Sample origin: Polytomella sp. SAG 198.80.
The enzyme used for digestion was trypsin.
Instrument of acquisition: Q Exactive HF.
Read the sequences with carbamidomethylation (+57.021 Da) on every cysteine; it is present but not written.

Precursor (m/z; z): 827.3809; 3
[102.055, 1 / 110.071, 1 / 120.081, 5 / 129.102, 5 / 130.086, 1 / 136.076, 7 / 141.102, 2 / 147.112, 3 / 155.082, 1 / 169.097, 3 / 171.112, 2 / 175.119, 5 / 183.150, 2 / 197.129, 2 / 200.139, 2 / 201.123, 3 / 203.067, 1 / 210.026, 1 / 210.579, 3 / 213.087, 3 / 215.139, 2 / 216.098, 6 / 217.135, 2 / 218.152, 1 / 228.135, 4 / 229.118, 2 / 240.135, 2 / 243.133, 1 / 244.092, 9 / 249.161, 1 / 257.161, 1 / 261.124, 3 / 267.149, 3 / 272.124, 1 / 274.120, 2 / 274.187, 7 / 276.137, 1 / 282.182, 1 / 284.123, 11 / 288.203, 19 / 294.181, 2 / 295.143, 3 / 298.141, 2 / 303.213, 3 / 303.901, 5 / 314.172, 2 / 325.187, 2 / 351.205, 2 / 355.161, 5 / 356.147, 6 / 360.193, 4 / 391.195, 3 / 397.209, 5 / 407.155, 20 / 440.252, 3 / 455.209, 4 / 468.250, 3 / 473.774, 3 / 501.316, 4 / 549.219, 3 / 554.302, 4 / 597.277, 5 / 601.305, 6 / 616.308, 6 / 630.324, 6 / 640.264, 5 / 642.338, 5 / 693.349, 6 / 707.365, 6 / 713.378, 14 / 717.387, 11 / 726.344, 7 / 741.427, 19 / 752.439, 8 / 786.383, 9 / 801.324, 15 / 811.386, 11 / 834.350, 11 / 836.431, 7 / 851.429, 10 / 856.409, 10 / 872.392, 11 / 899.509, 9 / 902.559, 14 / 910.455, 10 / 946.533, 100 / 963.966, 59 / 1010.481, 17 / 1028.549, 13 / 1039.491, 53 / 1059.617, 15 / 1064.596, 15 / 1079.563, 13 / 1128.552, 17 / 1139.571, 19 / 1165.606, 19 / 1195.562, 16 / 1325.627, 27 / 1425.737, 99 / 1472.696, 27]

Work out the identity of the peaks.
  175.12 y1 +R
  288.20 y2 +L
  752.44 y6
  899.51 y7 +F
  1028.55 y8 +E
  1165.61 y9 +H
  1325.63 y10 +C
  1472.70 y11 +F
  786.38 y12++ +V
  963.97 y15++ +PEE
  244.09 b2 +NE
  407.16 b3 +Y
  216.10 a2
  356.15 internal PEE
  455.21 internal PEEV
  102.06 immonium E
  110.07 immonium H
  120.08 immonium F
  136.08 immonium Y

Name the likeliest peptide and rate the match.
1. NEYFPEEVFCHEFHLVDLR: high

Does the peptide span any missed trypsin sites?
No.

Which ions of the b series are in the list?
b2 and b3.